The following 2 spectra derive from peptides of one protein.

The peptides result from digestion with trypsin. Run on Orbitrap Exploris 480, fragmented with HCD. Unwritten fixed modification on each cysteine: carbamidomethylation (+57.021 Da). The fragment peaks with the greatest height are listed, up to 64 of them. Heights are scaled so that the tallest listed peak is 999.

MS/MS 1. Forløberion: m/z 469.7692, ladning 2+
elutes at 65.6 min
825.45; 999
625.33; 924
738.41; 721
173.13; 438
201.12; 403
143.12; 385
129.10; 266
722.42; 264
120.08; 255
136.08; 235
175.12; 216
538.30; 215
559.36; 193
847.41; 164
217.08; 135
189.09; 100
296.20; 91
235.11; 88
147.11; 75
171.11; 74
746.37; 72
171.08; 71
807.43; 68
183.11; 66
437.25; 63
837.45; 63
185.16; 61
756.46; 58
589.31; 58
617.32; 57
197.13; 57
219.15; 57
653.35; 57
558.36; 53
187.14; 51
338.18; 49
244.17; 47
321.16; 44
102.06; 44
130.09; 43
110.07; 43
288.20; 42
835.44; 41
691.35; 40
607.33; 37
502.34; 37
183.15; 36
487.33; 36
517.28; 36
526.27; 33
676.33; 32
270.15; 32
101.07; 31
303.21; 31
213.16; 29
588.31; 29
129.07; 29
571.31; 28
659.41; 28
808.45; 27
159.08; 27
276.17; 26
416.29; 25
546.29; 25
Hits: {"ISISTVYR": "99%"}
Fragment assignments: y7 825.45; y5 625.33; y6 738.41; a2 173.13; b2 201.12; imm. Y 136.08; y1 175.12; y4 538.30; int ST 189.09; b3-H2O 296.20; int ST-H2O 171.08; y7-H2O 807.43; b2-H2O 183.11; y3 437.25; y2 338.18; y2-NH3 321.16
Another precursor seems to contribute: TDYGTILR [z=2] - b2 217.08; y2 288.20; y4 502.34; y5 559.36; y6 722.42; y7 837.45

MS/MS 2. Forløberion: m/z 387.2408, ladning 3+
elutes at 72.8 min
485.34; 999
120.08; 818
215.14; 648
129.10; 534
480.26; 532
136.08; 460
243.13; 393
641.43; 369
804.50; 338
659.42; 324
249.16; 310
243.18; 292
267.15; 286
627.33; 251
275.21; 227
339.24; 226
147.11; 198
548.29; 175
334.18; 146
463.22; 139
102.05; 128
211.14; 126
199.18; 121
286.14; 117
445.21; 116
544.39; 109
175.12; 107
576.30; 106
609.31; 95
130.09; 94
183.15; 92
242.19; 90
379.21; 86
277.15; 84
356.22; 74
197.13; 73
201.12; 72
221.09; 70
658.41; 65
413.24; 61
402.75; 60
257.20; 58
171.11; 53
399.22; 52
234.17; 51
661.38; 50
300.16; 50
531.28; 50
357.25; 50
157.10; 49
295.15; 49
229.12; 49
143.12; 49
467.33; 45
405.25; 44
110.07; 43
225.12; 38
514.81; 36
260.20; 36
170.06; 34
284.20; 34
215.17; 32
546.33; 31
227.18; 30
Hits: {"LELYGVPLKK": "99%"}
Fragment assignments: y4 485.34; a2 215.14; y1-H2O 129.10; imm. Y 136.08; b2 243.13; y6 641.43; y7 804.50; int LY-CO 249.16; y4^2 243.18; y2 275.21; int PLK 339.24; y1 147.11; int LYG 334.18; int ELYG 463.22; imm. E 102.05; int PL 211.14; b5 576.30; y1-NH3 130.09; int PL-CO 183.15; int LK 242.19; int LY 277.15; b3 356.22; int VP 197.13; int YG 221.09; y7^2 402.75; y2-H2O 257.20; int GV 157.10; y4-H2O 467.33; b2-H2O 225.12; y9-H2O^2 514.81; y5-NH3^2 284.20

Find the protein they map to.
Ferric uptake regulation protein (fur, O07315, Rhizobium leguminosarum).

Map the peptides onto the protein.
ISISTVYR (53-60), LELYGVPLKK (130-139).

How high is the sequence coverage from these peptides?
Of 142 residues, they cover 18 (13%).